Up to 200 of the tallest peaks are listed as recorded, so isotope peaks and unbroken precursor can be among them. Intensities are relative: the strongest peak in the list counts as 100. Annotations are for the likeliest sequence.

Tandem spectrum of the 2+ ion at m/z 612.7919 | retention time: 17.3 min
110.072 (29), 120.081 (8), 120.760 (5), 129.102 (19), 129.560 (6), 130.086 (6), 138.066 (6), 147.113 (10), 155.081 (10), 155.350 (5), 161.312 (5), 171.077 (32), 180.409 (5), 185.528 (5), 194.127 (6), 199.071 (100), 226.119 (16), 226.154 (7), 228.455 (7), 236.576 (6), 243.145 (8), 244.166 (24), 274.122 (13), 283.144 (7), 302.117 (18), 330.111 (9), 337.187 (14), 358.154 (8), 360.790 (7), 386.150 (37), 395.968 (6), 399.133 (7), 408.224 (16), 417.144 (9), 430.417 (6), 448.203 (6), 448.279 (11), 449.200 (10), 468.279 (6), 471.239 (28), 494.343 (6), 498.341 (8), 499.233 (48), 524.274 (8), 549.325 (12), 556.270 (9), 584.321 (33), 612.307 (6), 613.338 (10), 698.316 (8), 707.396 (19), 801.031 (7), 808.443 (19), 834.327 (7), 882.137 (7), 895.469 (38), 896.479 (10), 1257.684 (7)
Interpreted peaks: 147.11 y1, 448.28 y4, 549.33 y5, 707.40 y7, 808.44 y8, 895.47 y9, 199.07 b2, 330.11 b3, 417.14 b4, 129.10 y1-H2O, 130.09 y1-NH3, 399.13 b4-H2O, 171.08 a2, 302.12 a3, 896.48 y9 isotope
Hits: {"(+26.02)-DGMSTSATTSLK": "probable"}
Modified residues: an acetaldehyde adduct on the N-terminus; Calculated mass: 1223.5704 Da; Mass error: -0.9 ppm; Intensity explained: 39%; Precursor neutral mass: 1223.569 Da

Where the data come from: Protease for the digest: trypsin. Which instrument? Q Exactive.